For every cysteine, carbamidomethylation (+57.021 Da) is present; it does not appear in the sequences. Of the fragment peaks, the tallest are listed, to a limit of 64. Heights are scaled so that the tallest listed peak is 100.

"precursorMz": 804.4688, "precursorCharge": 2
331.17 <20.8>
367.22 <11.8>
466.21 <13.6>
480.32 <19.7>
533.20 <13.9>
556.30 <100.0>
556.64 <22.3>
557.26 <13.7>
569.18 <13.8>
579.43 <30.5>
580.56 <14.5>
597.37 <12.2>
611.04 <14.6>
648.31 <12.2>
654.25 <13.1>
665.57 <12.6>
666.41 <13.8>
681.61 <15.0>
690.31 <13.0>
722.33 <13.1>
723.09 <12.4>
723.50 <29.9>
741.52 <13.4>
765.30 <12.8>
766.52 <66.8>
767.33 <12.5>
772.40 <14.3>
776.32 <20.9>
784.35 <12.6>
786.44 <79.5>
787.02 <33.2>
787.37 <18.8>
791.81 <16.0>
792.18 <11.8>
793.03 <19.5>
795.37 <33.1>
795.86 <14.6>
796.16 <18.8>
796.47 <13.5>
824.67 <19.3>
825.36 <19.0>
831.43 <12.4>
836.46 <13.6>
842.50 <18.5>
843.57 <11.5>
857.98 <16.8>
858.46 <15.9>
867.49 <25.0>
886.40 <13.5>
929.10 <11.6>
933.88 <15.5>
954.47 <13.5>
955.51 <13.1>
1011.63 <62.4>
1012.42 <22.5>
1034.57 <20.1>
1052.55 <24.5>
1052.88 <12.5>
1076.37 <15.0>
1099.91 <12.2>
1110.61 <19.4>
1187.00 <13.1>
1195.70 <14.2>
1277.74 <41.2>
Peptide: TIGLLVGSTPLPGAPSK [probable]
Theoretical neutral mass: 1606.9294 Da | Intensity explained: 45% | Protein match: Uncharacterized protein (AB1Y20_020897, A0AB34JVZ4) | Protein positions: 1453-1469 | Protein's organism: Prymnesium parvum | Neutral mass: 1606.923 Da | Stretches of unproven order: T1-L5, P10-L11, P12-A14, P15-K17
Explained peaks: 331.17 is y3 +PSK; 556.30 is y6 +PGA; 766.52 is y8 +PL; 867.49 is y9 +T; 954.47 is y10 +S; 1011.63 is y11 +G; 1110.61 is y12 +V; 597.37 is b6; 741.52 is b8 +GS; 842.50 is b9 +T; 1052.55 is b11 +PL; 1277.74 is b14 +PGA; 367.22 is b4-18; 480.32 is b5-18; 579.43 is b6-18; 723.50 is b8-18; 1034.57 is b11-18; 795.37 is parent-18^2; 580.56 is b6-18 13C; 767.33 is y8 13C; 843.57 is b9 13C

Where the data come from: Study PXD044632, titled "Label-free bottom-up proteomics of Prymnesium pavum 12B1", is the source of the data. Source organism: Prymnesium parvum. Recorded for this sample: strain: 12B1; material: lyophilized cell pellet; extract: tryptic peptides (urea/SDS lysate). Peptides were generated by digestion with trypsin. Recorded with CID fragmentation (instrument: Orbitrap Fusion). Expect fragment mass errors of up to 0.5 m/z.